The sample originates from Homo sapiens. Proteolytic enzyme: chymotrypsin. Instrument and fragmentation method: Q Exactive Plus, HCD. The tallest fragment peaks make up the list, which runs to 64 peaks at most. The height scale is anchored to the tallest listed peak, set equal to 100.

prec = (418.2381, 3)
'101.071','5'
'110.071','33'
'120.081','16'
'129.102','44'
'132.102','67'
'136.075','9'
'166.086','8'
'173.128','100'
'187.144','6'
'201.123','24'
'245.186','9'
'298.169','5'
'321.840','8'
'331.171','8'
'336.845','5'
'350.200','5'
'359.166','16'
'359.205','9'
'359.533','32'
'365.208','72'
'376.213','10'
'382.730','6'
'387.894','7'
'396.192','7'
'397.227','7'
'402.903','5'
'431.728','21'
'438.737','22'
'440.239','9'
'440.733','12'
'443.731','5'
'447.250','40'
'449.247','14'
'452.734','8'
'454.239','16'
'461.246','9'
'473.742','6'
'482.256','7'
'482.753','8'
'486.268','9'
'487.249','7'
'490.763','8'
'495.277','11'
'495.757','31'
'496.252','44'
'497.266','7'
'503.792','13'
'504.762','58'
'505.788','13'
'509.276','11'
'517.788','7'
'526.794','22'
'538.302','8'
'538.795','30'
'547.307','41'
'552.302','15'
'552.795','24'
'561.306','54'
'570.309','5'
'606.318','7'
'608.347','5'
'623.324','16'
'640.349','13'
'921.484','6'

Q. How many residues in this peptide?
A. Residues: 10.

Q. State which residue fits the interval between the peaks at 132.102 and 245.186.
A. The spacing of 113.084 matches leucine or isoleucine (L/I), whose residue mass is 113.084.

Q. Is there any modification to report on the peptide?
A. Negative.

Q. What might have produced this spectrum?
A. SLERHKEQLL (confidence 0.99)

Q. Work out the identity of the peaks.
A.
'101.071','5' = imm Q
'110.071','33' = imm H
'120.081','16' = ?
'129.102','44' = ?
'132.102','67' = y1
'136.075','9' = ?
'166.086','8' = ?
'173.128','100' = a2
'187.144','6' = ?
'201.123','24' = b2
'245.186','9' = y2
'298.169','5' = ?
'321.840','8' = ?
'331.171','8' = ?
'336.845','5' = ?
'350.200','5' = ?
'359.166','16' = ?
'359.205','9' = ?
'359.533','32' = ?
'365.208','72' = ?
'376.213','10' = b6 2+
'382.730','6' = ?
'387.894','7' = ?
'396.192','7' = ?
'397.227','7' = ?
'402.903','5' = ?
'431.728','21' = b7-H2O 2+
'438.737','22' = ?
'440.239','9' = ?
'440.733','12' = b7 2+
'443.731','5' = ?
'447.250','40' = ?
'449.247','14' = ?
'452.734','8' = ?
'454.239','16' = ?
'461.246','9' = ?
'473.742','6' = ?
'482.256','7' = ?
'482.753','8' = ?
'486.268','9' = b4
'487.249','7' = ?
'490.763','8' = ?
'495.277','11' = ?
'495.757','31' = b8-H2O 2+
'496.252','44' = b8-NH3 2+
'497.266','7' = ?
'503.792','13' = ?
'504.762','58' = b8 2+
'505.788','13' = ?
'509.276','11' = ?
'517.788','7' = y8-H2O 2+
'526.794','22' = y8 2+
'538.302','8' = ?
'538.795','30' = ?
'547.307','41' = ?
'552.302','15' = b9-H2O 2+
'552.795','24' = b9-NH3 2+
'561.306','54' = b9 2+
'570.309','5' = ?
'606.318','7' = ?
'608.347','5' = ?
'623.324','16' = b5
'640.349','13' = ?
'921.484','6' = ?